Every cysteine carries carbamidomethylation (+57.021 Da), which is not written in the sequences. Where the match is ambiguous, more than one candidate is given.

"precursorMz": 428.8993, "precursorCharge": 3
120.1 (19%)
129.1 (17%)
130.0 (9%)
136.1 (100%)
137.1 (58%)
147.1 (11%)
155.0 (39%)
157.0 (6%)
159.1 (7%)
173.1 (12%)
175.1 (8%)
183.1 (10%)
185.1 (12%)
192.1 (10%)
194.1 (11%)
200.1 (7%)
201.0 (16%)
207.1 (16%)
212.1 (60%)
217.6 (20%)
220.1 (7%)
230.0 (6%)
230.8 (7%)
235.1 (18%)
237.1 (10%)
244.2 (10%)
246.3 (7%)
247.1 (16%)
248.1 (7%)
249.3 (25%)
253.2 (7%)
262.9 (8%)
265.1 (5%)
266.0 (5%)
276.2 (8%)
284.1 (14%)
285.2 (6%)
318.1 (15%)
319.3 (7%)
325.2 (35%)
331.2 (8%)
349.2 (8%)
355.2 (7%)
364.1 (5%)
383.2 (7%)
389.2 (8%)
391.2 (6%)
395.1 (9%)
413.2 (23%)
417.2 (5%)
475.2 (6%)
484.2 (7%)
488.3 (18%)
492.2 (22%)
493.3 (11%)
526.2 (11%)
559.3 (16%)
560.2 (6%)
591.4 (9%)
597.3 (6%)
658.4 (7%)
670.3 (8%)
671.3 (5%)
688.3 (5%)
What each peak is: 136.1: immonium Y, 212.1: y2, 155.0: y1, 325.2: y3, 413.2: b3, 120.1: a1, 488.3: y4, 207.1: b3²⁺, 559.3: y5, 284.1: b2, 194.1: y2-H2O, 526.2: b4, 395.1: b3-H2O, 597.3: b5, 560.2: y5 13C, 688.3: y6
Candidate sequences: {"M[Oxidation]K[Label:13C(6)15N(2)]EIAEAYLGK[Label:13C(6)15N(2)]": "99%"}
Molecular formula: C44[13C]12H93N9[15N]4O18S; Theoretical neutral mass: 1283.6766 Da; Error: -0.4 ppm; Share of listed intensity explained: 43%; Source protein: Heat shock cognate 71 kDa protein (HSPA8, P11142); Organism: Homo sapiens; Observed mass: 1283.676 Da; Residues the ladder does not order: M1-K2

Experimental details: The sample originates from Homo sapiens. Instrument used: Orbitrap Fusion. Fragment masses are of low resolution, good to about 0.5 m/z.